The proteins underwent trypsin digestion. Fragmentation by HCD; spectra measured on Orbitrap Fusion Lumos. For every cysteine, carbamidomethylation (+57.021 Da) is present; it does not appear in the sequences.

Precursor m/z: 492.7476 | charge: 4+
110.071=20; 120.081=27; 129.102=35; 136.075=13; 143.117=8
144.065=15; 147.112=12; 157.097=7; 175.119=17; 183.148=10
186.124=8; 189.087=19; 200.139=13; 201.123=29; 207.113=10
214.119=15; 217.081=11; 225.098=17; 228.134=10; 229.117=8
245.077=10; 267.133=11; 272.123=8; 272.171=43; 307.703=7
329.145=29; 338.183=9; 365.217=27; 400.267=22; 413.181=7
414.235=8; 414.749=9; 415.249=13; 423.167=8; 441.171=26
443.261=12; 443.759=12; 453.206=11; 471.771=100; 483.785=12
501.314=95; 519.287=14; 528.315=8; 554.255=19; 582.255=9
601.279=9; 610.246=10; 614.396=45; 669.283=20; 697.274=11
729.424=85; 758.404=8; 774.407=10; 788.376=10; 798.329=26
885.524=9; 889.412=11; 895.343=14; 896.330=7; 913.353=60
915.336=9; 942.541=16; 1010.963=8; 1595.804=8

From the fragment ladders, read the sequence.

The neutral mass calculated from the precursor m/z 492.7476 and charge 4+ is 1966.961 Da.

y series (read from the C-terminus; start 19.018, water plus a proton):
y1 175.119: +156.101 = R
y2 272.171: +97.052 = P
y3 400.267: +128.096 = K
y4 501.314: +101.047 = T
y5 614.396: +113.082 = L/I
y6 729.424: +115.028 = D
y? 885.524: +156.100 = tentatively R, or G + V, order unknown
y? 942.541: +57.017 = G
MH+ minus the last y ion: 1025.43 = a stretch of undetermined residues

The b ladder begins at 1.007 (a proton) and is read from the N-terminus:
b2 217.081: +216.074 = tentatively D + T, or E + S, order unknown
b4 441.171: +224.090 = tentatively H + S, order unknown
b5 554.255: +113.084 = L/I
b6 669.283: +115.028 = D
b7 798.329: +129.046 = E
b8 913.353: +115.024 = D

From b 913.353, y 942.541 and the neutral mass: 113.08 = L/I

That gives (216.074 Da)(224.090 Da)LDEDLG(156.100 Da)DLTKPR; these steps do not settle the rest. Any L could be I.

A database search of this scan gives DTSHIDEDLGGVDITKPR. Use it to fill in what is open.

The gap of 216.074 is DT, calculated 216.075.
The gap of 224.090 is SH, calculated 224.091.
The gap of 156.100 is GV, calculated 156.090.
Calculated mass 1966.960 Da; observed 1966.961 Da.

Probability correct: 99%
Peaks accounted for:
| m/z | ion |
|---|---|
| 175.119 | y1 |
| 272.171 | y2 |
| 400.267 | y3 |
| 501.314 | y4 |
| 614.396 | y5 |
| 307.703 | y5²⁺ |
| 729.424 | y6 |
| 365.217 | y6²⁺ |
| 414.749 | y7²⁺ |
| 885.524 | y8 |
| 443.261 | y8²⁺ |
| 942.541 | y9 |
| 471.771 | y9²⁺ |
| 528.315 | y10²⁺ |
| 217.081 | b2 |
| 441.171 | b4 |
| 554.255 | b5 |
| 669.283 | b6 |
| 798.329 | b7 |
| 913.353 | b8 |
| 423.167 | b4-H2O |
| 895.343 | b8-H2O |
| 189.087 | a2 |
| 413.181 | a4 |
| 129.102 | GV-CO internal |
| 157.097 | GV internal |
| 201.123 | ID-CO internal |
| 214.119 | GGV internal |
| 225.098 | SH internal |
| 228.134 | LGG internal |
| 229.117 | ID internal |
| 245.077 | DE internal |
| 272.123 | GVD internal |
| 329.145 | GGVD internal |
| 338.183 | SHI internal |
| 453.206 | SHID internal |
| 110.071 | imm(H) |
| 443.759 | y8²⁺ M+1 |